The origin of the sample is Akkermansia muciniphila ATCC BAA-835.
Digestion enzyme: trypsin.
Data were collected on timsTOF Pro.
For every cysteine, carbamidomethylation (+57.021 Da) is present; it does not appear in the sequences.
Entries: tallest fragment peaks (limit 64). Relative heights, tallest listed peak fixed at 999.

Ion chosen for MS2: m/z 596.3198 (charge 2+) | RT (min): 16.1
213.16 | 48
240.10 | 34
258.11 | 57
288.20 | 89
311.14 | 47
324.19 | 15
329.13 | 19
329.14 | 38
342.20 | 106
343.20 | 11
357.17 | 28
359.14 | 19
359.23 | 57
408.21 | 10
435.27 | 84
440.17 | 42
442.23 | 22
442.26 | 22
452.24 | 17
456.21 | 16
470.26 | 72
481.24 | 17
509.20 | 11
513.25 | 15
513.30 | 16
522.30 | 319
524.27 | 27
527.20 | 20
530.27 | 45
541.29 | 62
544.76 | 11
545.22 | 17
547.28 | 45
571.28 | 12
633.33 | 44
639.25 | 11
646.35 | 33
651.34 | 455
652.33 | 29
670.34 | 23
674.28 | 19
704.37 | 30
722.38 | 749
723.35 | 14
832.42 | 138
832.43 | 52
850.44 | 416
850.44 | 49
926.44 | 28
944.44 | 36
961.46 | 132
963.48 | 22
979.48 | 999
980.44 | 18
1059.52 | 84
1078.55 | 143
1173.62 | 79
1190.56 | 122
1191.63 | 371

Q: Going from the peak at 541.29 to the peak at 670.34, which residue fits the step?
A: The gap amounts to 129.05; the matching residue is glutamate (E) at residue mass 129.04.

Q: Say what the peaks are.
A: 213.16 = b2, 288.20 = y2, 311.14 = int EQA-18, 324.19 = b3-18, 329.14 = int EQA, 342.20 = b3, 357.17 = int VEQ, 435.27 = y3, 442.26 = a4, 452.24 = b4-18, 470.26 = b4, 481.24 = y8-18^2+, 513.30 = a5, 522.30 = y4, 524.27 = b5-17, 541.29 = b5, 633.33 = y5-18, 651.34 = y5, 652.33 = b6-18, 670.34 = b6, 704.37 = y6-18, 722.38 = y6, 832.43 = y7-18, 850.44 = y7, 961.46 = y8-18, 979.48 = y8, 1078.55 = y9, 1191.63 = precursor

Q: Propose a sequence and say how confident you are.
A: LVEQAESFIR
Probability correct: 99%

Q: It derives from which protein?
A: MotA/TolQ/ExbB proton channel (Amuc_1238, B2URH8), residues 66 to 75.

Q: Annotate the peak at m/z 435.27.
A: It is y3 at m/z 435.27: the last 3 residues (FIR), charge 1+.

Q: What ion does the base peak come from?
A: m/z 979.48 represents y8, namely the last 8 residues (EQAESFIR), charge 1+.

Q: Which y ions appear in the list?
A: y2, y3, y4, y5, y6, y7, y8 and y9.